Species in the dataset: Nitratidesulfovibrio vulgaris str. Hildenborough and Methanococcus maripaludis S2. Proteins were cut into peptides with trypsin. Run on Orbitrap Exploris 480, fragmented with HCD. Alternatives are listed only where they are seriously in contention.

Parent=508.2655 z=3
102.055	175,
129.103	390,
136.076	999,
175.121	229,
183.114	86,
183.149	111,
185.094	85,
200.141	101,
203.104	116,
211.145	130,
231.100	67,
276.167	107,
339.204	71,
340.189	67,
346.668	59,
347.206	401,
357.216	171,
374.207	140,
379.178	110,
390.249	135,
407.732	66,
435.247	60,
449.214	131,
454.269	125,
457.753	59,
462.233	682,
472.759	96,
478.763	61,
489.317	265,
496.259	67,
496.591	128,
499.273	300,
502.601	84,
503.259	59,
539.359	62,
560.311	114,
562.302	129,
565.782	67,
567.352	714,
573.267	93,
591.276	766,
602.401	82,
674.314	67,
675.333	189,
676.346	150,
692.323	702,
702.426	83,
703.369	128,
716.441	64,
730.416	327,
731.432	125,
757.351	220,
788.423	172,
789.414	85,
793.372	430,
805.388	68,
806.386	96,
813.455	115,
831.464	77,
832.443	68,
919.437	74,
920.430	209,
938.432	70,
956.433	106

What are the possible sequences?
KVEPLYTTEDATR
Confidence: very high, 99%

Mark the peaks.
{"E immonium": 102.055, "Y immonium": 136.076, "y1": 175.121, "int(TT-H2O)": 185.094, "int(TT)": 203.104, "b2-NH3": 211.145, "int(TE)": 231.100, "y2": 276.167, "b3-H2O": 339.204, "b3-NH3": 340.189, "y6^2": 346.668, "y3": 347.206, "b3": 357.216, "int(PLY)": 374.207, "b4": 454.269, "b8-H2O^2": 457.753, "y4": 462.233, "a5": 539.359, "b5": 567.352, "y5-H2O": 573.267, "y5": 591.276, "y6-H2O": 674.314, "y6": 692.323, "a6": 702.426, "b6": 730.416, "y7": 793.372, "b7-H2O": 813.455, "b7": 831.464, "y8-H2O": 938.432, "y8": 956.433}
Further peaks fit a co-eluting peptide: RYEINENIVSKR (3+), giving y3 390.249, b3 449.214, y4 489.317, b4 562.302, y5 602.401, b5 676.346, y6 716.441, b6 805.388, b7 919.437